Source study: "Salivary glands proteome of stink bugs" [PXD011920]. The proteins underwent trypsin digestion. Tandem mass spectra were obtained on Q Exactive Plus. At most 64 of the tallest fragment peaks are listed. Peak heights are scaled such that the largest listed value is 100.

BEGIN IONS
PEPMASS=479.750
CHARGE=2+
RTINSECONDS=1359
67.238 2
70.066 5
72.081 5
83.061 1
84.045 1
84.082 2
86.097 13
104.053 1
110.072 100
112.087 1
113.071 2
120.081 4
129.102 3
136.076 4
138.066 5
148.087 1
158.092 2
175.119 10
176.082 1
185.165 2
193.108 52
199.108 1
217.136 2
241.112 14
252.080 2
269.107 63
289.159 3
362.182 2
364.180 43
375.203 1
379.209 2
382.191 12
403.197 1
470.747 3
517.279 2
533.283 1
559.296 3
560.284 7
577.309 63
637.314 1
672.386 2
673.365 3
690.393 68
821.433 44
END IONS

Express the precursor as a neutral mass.
Using (m/z − 1.00728) × 2, the mass is 957.485 Da.

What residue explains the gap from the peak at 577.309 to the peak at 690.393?
The gap is 113.084, which matches leucine or isoleucine (L/I), residue mass 113.084.

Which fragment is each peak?
y1+ +R at 175.12 | y3+ +GF at 379.21 | y5+ +PT at 577.31 | y5++ at 289.16 | y6+ +L at 690.39 | y7+ +M at 821.43 | b2+ +HM at 269.11 | b3+ +L at 382.19 | b6+ +PTG at 637.31 | y1-NH3+ at 158.09 | y3-NH3+ at 362.18 | y5-H2O+ at 559.30 | y5-NH3+ at 560.28 | y6-H2O+ at 672.39 | y6-NH3+ at 673.37 | b3-H2O+ at 364.18 | a2+ at 241.11 | parent-H2O++ at 470.75 | internal-PT at 199.11 | internal-PTGF at 403.20 | imm(P) at 70.07 | imm(L/I) at 86.10 | imm(M) at 104.05 | imm(H) at 110.07 | imm(R-NH3) at 112.09 | imm(F) at 120.08

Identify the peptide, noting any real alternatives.
HMLPTGFR
P(correct): 99%

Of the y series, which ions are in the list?
y1, y3, y5, y6 and y7.

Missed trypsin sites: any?
Count: 0.

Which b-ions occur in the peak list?
b2, b3 and b6.

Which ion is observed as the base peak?
The ion at m/z 110.072 is imm(H), corresponding to the immonium ion of histidine.